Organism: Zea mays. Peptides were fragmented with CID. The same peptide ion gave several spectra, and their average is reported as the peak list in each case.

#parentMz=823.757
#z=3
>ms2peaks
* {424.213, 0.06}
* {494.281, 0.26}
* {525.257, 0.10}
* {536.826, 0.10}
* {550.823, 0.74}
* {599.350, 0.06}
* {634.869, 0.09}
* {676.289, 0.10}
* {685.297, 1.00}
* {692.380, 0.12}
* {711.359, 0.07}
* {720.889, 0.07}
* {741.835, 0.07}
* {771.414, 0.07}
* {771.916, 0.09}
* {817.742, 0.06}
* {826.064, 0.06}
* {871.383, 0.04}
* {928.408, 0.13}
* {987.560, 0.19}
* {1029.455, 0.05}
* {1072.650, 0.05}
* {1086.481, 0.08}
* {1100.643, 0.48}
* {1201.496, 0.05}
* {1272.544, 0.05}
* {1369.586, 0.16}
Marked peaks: y3 +YNK 424.21 | y4 +T 525.26 | y6 +SV 711.36 | y7 +C[Carbamidomethyl] 871.38 | y8 +G 928.41 | y9 +T 1029.46 | y10 +G 1086.48 | y11 +D 1201.50 | y12 +A 1272.54 | y13 +P 1369.59 | y13^2+ 685.30 | y14^2+ +I 741.84 | b9 987.56 | b9^2+ 494.28 | b10 +I 1100.64 | b10^2+ 550.82 | b11^2+ +P 599.35 | b12^2+ +A 634.87 | b13^2+ +D 692.38 | b14^2+ +G 720.89 | b15^2+ +T 771.41 | y13-H2O^2+ 676.29 | a10 1072.65 | precursor-H2O^3+ 817.74 | b15^2+ M+1 771.92
Ranking:
1. ALLHRPDLAIPADGTGC[Carbamidomethyl]SVTYNK - 99%
PTMs: carbamidomethylation on C17
Elemental formula: C107H173N31O34S
Intensity explained: 96%
Source protein: GDSL esterase/lipase ACHE (ACHE, B4FZ87)
Organism: Zea mays